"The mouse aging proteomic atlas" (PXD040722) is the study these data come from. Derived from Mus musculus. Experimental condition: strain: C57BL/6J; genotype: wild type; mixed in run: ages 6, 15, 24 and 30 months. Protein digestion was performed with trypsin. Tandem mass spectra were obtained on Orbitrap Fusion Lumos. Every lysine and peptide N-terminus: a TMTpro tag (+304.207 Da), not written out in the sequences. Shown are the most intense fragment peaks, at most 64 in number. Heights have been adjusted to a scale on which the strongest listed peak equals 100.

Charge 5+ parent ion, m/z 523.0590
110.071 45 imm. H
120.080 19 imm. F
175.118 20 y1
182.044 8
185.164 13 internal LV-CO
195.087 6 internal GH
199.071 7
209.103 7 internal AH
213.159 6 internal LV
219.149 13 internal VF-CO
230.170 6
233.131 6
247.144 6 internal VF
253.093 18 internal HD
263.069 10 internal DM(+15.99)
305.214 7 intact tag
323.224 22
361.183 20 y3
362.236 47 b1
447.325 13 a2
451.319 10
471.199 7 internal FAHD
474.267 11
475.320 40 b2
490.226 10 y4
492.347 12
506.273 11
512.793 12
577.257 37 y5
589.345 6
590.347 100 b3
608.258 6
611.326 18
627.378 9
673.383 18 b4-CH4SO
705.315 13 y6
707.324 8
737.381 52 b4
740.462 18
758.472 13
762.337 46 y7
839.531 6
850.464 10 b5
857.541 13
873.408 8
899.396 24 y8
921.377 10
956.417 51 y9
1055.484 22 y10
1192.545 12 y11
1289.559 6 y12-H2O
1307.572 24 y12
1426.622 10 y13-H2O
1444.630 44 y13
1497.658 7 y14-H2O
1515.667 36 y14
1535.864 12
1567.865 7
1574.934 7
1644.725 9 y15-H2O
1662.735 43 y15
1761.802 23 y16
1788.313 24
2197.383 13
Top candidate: GLDM(+15.99)LVFAHDHVGHGQSEGER, 99%
Precursor error: +0.6 ppm
Intensity explained: 76%
Source protein: Monoglyceride lipase (Mgll, O35678)
Location: 67-87